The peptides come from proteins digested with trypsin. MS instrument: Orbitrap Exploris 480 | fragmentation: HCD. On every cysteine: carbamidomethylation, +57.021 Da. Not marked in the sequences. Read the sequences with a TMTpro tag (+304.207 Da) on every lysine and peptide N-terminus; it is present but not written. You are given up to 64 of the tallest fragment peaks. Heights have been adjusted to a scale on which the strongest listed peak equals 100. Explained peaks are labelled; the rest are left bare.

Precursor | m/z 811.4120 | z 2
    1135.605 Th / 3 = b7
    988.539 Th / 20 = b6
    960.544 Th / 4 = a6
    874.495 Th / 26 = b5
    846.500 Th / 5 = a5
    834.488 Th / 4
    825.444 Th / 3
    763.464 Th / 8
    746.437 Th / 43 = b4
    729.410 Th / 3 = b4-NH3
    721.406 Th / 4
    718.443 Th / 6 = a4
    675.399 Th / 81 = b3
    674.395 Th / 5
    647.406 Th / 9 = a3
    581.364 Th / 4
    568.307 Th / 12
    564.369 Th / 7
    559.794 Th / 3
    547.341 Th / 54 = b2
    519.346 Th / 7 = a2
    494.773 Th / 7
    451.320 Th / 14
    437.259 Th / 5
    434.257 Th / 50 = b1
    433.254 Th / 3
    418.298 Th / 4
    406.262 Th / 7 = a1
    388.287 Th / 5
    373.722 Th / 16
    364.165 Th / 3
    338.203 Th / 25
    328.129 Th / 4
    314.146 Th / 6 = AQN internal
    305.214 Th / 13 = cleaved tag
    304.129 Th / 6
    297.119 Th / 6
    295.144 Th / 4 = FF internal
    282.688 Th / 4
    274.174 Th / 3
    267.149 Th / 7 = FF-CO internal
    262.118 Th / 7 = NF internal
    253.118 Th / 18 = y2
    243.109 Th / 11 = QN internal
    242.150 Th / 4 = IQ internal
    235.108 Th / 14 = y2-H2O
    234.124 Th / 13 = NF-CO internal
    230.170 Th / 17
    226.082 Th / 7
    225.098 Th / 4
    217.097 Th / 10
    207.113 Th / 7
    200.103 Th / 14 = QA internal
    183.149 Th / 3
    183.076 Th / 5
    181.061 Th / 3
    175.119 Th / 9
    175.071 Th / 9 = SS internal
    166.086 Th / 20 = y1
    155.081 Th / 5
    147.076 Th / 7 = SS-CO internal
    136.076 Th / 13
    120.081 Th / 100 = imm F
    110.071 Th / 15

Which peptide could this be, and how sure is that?
EIQAQNFFSSF - firm

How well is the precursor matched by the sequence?
The computed m/z is 811.4127; the error is therefore -0.9 ppm.

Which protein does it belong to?
N-acetyl-D-glucosamine kinase (NAGK, Q9UJ70), residues 292 to 302.